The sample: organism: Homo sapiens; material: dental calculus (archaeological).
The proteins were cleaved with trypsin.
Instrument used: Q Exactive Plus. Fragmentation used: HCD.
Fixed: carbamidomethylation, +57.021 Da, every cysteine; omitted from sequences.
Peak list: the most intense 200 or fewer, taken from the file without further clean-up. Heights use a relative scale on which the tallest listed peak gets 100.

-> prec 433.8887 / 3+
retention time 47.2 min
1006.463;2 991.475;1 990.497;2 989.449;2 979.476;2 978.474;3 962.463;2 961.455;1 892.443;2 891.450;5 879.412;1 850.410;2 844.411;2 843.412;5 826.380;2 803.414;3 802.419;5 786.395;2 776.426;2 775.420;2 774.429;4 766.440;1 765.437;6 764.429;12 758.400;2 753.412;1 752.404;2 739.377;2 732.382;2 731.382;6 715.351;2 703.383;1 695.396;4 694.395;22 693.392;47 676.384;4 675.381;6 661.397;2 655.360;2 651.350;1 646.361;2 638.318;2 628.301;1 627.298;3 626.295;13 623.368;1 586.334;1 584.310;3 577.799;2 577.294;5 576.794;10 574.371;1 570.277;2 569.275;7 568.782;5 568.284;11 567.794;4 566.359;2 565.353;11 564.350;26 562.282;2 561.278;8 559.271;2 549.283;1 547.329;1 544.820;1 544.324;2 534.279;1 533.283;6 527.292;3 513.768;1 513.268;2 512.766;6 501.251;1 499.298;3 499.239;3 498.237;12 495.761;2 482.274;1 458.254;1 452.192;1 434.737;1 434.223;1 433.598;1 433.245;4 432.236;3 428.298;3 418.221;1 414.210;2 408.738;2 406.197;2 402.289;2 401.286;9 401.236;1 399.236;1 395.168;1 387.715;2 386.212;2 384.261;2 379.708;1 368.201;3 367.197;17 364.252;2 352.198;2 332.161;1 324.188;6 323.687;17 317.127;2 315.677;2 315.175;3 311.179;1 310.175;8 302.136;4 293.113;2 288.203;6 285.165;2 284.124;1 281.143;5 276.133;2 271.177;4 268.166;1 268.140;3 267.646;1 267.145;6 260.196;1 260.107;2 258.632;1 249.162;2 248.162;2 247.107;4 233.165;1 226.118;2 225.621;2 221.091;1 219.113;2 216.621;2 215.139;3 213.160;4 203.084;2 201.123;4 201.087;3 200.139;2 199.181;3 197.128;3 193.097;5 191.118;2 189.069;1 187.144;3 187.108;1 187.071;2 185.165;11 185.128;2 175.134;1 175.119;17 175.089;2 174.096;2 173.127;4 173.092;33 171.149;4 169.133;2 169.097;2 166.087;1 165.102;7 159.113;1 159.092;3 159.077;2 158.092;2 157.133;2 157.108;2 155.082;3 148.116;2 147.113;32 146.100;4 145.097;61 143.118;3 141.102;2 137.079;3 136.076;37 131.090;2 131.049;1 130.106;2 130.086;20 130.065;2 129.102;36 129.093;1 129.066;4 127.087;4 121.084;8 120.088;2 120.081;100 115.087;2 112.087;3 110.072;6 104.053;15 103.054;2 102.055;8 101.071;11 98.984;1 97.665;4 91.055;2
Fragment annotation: 147.113 -> y1; 310.175 -> y2; 367.197 -> y3; 498.237 -> y4; 569.275 -> y5; 626.295 -> y6; 739.377 -> y7; 512.766 -> y9++; 576.794 -> y10++; 276.133 -> b2; 432.236 -> b3; 216.621 -> b3++; 561.278 -> b4; 281.143 -> b4++; 731.382 -> b6; 802.419 -> b7; 129.102 -> y1-H2O; 130.086 -> y1-NH3; 850.410 -> y8-H2O; 567.794 -> y10-H2O++; 568.284 -> y10-NH3++; 533.283 -> a4; 703.383 -> a6; 774.429 -> a7; 260.107 -> internal-GAM; 317.127 -> internal-GAMG; 399.236 -> internal-REL; 414.210 -> internal-QRE; 527.292 -> internal-QREL; 101.071 -> Q immonium; 102.055 -> E immonium; 104.053 -> M immonium; 112.087 -> R-NH3 immonium; 120.081 -> F immonium; 136.076 -> Y immonium; 121.084 -> F immonium 13C; 130.106 -> y1-H2O 13C; 131.090 -> y1-NH3 13C; 137.079 -> Y immonium 13C; 148.116 -> y1 13C; 311.179 -> y2 13C; 368.201 -> y3 13C; 499.239 -> y4 13C; 513.268 -> y9++ 13C; 513.768 -> y9++ 13C2; 562.282 -> b4 13C; 568.782 -> y10-NH3++ 13C; 570.277 -> y5 13C; 577.294 -> y10++ 13C; 577.799 -> y10++ 13C2; 627.298 -> y6 13C; 628.301 -> y6 13C2; 732.382 -> b6 13C
Suggested sequence: FQRELGAMGYK
Est. probability: 99%
Formula: C58H90N16O16S
Error: +0.1 ppm
Explained intensity: 44%
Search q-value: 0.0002
Precursor neutral mass: 1298.644 Da
Stretches of unproven order: none